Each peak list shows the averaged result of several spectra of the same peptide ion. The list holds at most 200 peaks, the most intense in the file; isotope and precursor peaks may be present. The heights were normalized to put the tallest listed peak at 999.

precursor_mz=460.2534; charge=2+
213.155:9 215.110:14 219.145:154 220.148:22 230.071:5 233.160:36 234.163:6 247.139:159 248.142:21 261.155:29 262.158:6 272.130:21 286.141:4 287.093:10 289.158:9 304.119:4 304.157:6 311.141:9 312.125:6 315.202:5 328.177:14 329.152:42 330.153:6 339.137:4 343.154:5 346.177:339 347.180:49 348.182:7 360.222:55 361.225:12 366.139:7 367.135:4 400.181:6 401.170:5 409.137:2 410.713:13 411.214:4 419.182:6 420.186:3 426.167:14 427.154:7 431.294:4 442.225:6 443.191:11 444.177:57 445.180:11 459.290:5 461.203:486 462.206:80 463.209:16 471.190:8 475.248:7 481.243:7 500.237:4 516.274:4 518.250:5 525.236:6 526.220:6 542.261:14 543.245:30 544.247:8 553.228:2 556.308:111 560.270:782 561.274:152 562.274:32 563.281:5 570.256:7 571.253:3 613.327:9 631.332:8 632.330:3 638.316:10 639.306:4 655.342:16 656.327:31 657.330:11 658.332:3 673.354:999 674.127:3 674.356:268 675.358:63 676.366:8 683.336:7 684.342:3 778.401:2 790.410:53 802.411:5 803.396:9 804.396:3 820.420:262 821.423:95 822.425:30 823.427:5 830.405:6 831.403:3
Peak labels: y3 +GGR = 289.158 | y4 +G = 346.177 | y6 +VD = 560.270 | y7 +L = 673.354 | y8 +F = 820.420 | y8++ = 410.713 | b2 +VF = 247.139 | b3 +L = 360.222 | b6 +VDG = 631.332 | y2-NH3 = 215.110 | y3-NH3 = 272.130 | y4-NH3 = 329.152 | y5-H2O = 443.191 | y5-NH3 = 444.177 | y6-H2O = 542.261 | y6-NH3 = 543.245 | y7-H2O = 655.342 | y7-NH3 = 656.327 | y7-H2O++ = 328.177 | y8-H2O = 802.411 | y8-NH3 = 803.396 | b5-H2O = 556.308 | b6-H2O = 613.327 | a2 = 219.145 | internal LV = 213.155 | internal DGG = 230.071 | internal FL-CO = 233.160 | internal FL = 261.155 | internal DGGG = 287.093 | internal FLVD = 475.248 | a2 iso1 = 220.148 | internal FL-CO iso1 = 234.163 | b2 iso1 = 248.142 | internal FL iso1 = 262.158 | y4-NH3 iso1 = 330.153 | y4 iso1 = 347.180 | y4 iso2 = 348.182 | b3 iso1 = 361.225 | y8++ iso1 = 411.214 | y5-NH3 iso1 = 445.180 | y6-NH3 iso1 = 544.247 | y6 iso1 = 561.274 | y6 iso2 = 562.274 | y6 iso3 = 563.281 | b6 iso1 = 632.330 | y7-NH3 iso1 = 657.330 | y7-NH3 iso2 = 658.332 | y7 iso1 = 674.356 | y7 iso2 = 675.358 | y7 iso3 = 676.366 | y8-NH3 iso1 = 804.396 | y8 iso1 = 821.423 | y8 iso2 = 822.425 | y8 iso3 = 823.427
Peptide candidates:
1. VFLVDGGGR (0.99)
Modifications: none
Theoretical neutral mass: 918.4923 Da
Share of listed intensity explained: 83%
Order not shown by the fragments: V4-D5, G7-R9

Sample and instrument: The sample comes from Zea mays. The experiment used CID for fragmentation.